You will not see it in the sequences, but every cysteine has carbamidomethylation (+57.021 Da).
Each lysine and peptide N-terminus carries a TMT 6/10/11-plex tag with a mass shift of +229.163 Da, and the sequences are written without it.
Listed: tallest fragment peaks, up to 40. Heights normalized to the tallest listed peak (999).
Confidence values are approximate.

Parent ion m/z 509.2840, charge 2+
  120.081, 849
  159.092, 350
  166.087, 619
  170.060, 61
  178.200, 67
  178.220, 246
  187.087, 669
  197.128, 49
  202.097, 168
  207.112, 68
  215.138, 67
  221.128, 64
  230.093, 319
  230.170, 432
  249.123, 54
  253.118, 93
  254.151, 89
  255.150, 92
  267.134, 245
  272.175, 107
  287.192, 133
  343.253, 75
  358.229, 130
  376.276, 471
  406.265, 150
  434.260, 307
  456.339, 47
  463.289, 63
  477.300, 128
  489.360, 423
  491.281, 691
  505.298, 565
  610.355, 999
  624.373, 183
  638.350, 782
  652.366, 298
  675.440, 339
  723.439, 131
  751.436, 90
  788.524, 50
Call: GFAFVTF [99%]
Modified residues: only the fixed ones; Chemical formula: C49[13C]4H73N8[15N]O11; Theoretical neutral mass: 1016.5534 Da; Precursor mass error: +0.0 ppm; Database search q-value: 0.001; Neutral mass: 1016.553 Da; Residues whose order the peaks leave open: none
Assigned peaks: 120.081: immonium F | 166.087: y1 | 505.298: b3 | 230.170: tag ion | 434.260: b2 | 652.366: b4 | 267.134: y2 | 624.373: a4 | 406.265: a2 | 287.192: b1 | 723.439: a5 | 477.300: a3 | 751.436: b5 | 249.123: y2-H2O

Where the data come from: The sample was taken from Mus musculus. The sample: run type: fraction series; material: soleus muscle. Proteins were proteolysed with trypsin. Mass spectrometer LTQ Orbitrap Elite, fragmentation HCD.